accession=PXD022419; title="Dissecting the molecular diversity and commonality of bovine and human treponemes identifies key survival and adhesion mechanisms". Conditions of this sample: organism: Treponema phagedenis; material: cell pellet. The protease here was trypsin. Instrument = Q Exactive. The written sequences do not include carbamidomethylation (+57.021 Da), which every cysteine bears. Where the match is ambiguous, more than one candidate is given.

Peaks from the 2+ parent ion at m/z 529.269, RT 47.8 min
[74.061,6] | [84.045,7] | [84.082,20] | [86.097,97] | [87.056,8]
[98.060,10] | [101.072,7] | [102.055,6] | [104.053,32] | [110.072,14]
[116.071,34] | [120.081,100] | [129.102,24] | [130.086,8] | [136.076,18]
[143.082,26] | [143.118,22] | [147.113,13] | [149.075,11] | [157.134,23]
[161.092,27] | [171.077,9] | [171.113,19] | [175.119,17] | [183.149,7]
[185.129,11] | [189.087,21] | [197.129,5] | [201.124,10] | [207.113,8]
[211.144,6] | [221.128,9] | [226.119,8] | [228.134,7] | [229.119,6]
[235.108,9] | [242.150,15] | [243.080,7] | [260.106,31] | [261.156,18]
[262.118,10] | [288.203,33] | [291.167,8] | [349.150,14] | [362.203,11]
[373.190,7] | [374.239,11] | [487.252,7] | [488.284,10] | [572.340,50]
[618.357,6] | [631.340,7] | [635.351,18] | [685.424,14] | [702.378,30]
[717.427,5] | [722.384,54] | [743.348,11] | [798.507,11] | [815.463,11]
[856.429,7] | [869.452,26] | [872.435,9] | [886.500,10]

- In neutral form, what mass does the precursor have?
  Result 1056.523 Da; calc: (m/z − 1.00728) × 2.

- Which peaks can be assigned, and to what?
  * 74.061 = imm. T
* 84.082 = imm. K-NH3
* 86.097 = imm. L/I
* 87.056 = imm. N
* 120.081 = imm. F
* 129.102 = y1-H2O+
* 130.086 = y1-NH3+
* 147.113 = y1+
* 161.092 = a2+
* 171.077 = b2-H2O+
* 189.087 = b2+
* 261.156 = y2+
* 349.150 = int. SFN
* 374.239 = y3+
* 488.284 = y4+
* 635.351 = y5+
* 722.384 = y6+
* 869.452 = y7+

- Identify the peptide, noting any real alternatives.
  {"STFSFNLNK": 0.99}
Probable co-eluting peptide: MQIIPIASGK (2+), giving b2+ 260.106, y3+ 291.167, y4+ 362.203, b3+ 373.190, y6+ 572.340, y7+ 685.424, y8+ 798.507